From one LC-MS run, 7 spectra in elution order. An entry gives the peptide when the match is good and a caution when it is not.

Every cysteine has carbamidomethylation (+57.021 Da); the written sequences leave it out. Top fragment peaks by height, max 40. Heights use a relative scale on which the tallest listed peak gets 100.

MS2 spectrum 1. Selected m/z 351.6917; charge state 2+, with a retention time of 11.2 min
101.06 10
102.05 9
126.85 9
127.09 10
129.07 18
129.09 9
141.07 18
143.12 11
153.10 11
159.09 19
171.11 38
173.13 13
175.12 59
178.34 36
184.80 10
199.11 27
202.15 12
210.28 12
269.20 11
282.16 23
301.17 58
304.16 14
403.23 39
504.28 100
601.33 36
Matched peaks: no ion series assigned
Best candidate: no peptide assigned
Neutral mass: 701.369 Da

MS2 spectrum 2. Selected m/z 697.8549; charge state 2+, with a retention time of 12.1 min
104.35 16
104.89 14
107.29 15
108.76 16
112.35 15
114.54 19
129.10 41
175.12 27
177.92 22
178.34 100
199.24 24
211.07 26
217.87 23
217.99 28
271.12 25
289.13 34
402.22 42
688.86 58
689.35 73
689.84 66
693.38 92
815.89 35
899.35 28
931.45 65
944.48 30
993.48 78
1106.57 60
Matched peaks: 693.38 [y7], 993.48 [y10], 1106.57 [y11], 402.22 [b3], 289.13 [b2], 175.12 [y1], 271.12 [b2-H2O]
Best candidate: CKIDNAPGVHGAR
ID confidence: highly likely
Neutral mass: 1393.695 Da

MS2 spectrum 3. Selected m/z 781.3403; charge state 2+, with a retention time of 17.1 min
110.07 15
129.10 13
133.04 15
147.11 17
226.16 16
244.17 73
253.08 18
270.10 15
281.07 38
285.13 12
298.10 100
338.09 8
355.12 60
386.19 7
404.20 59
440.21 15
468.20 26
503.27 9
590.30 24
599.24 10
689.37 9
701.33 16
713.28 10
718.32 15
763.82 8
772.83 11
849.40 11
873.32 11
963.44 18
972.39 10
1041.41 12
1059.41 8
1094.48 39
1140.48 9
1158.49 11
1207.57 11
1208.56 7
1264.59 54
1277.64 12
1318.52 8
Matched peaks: 298.10 [b2], 244.17 [y2], 355.12 [b3], 404.20 [y3], 1264.59 [y11], 1094.48 [y9], 468.20 [b4], 590.30 [y5], 963.44 [y8], 147.11 [y1], 701.33 [y12^2], 226.16 [y2-H2O], 440.21 [a4], 110.07 [immonium H], 270.10 [a2], 133.04 [a1], 129.10 [y1-H2O], 1041.41 [b9-H2O], 873.32 [b7], 849.40 [y7], 1158.49 [b10], 772.83 [parent-NH3^2], 1207.57 [y10], 972.39 [b8], 713.28 [b6], 599.24 [b5], 1140.48 [b10-H2O], 503.27 [y4], 689.37 [y6], 1318.52 [b11], 1059.41 [b9], 386.19 [y3-H2O]
Best candidate: CHGIMNCVSVCPK
ID confidence: almost certain
Neutral mass: 1560.666 Da

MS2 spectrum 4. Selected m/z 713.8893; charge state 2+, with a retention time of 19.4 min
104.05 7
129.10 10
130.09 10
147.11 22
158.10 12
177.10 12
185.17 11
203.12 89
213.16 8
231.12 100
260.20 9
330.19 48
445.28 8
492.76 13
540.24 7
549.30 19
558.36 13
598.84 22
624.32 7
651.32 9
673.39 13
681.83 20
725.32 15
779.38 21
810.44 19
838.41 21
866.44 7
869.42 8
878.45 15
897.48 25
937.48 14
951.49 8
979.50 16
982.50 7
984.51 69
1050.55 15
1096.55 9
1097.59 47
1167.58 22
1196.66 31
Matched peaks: 231.12 [b2], 203.12 [a2], 984.51 [y9], 330.19 [b3], 1097.59 [y10], 1196.66 [y11], 897.48 [y8], 147.11 [y1], 598.84 [y11^2], 1167.58 [b11], 810.44 [y7], 549.30 [y10^2], 673.39 [y6], 492.76 [y9^2], 558.36 [y5], 185.17 [int(VL-CO)], 130.09 [y1-NH3], 129.10 [y1-H2O], 260.20 [y2], 1096.55 [b10], 213.16 [int(VL)], 445.28 [y4], 869.42 [b8], 104.05 [immonium M], 982.50 [b9]
Best candidate: MVVLSSHDLNAIK
ID confidence: almost certain
Neutral mass: 1425.764 Da

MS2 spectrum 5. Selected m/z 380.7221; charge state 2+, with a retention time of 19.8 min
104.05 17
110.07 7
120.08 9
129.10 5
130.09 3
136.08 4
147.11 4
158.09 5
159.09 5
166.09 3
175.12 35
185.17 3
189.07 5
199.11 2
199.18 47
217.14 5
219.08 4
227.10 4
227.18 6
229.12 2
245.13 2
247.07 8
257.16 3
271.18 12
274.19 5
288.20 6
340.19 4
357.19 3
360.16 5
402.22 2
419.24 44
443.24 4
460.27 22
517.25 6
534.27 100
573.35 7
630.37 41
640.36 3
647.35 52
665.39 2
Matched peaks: no ion series assigned
Best candidate: no peptide assigned
Neutral mass: 759.430 Da

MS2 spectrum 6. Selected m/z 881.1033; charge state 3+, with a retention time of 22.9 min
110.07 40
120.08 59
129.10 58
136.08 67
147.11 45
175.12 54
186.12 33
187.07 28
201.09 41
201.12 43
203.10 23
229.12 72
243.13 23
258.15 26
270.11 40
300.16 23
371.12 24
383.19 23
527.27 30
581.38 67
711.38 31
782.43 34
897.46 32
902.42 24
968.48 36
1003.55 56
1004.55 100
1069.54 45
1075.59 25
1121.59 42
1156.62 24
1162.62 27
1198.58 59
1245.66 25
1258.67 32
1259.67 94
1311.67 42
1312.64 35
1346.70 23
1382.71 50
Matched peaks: 1198.58 [y11], 175.12 [y1], 1382.71 [y13], 1069.54 [y10], 1311.67 [y12], 201.09 [b2], 270.11 [b3-H2O], 110.07 [immonium H], 968.48 [y9], 1312.64 [b15-H2O], 782.43 [y7], 897.46 [y8], 711.38 [y6], 527.27 [y4], 258.15 [int(SIG)], 383.19 [b4-H2O]
Best candidate: EASIGIAMGGGTDVALETADAALTHNR
ID confidence: highly likely
Neutral mass: 2640.288 Da

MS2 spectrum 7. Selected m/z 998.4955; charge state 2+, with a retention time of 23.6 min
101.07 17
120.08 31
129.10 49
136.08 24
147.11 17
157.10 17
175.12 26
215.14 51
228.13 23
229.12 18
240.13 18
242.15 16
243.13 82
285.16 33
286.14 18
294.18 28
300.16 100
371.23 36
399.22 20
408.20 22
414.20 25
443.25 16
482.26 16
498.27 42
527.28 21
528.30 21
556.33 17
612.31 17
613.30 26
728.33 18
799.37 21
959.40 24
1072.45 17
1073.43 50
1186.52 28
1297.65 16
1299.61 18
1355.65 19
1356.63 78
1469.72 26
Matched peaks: no ion series assigned
Best candidate: unassigned
Neutral mass: 1994.976 Da
Some peaks fit a peptide that may have been co-isolated: IEGVQIGLINCADNGFFK [z=2] - 147.11 [y1], 243.13 [b2], 294.18 [y2], 300.16 [b3], 399.22 [b4], 498.27 [y4], 527.28 [b5], 1072.45 [y9]

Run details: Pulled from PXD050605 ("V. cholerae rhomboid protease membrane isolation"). Material from Vibrio cholerae O1 biovar El Tor str. N16961 was analysed. Cells lysed by French Press, membranes pelleted by ultracentrifugation, SDS-PAGE gel cut into 10 bands, in-gel trypsin digestion, nanoLC-MS/MS on Orbitrap Fusion Lumos, data-dependent acquisition. Conditions of this sample: strain: N16961; material: membrane fraction; fraction: gel band 10. Enzymatic digestion was performed using trypsin. MS/MS acquired on Orbitrap Fusion Lumos.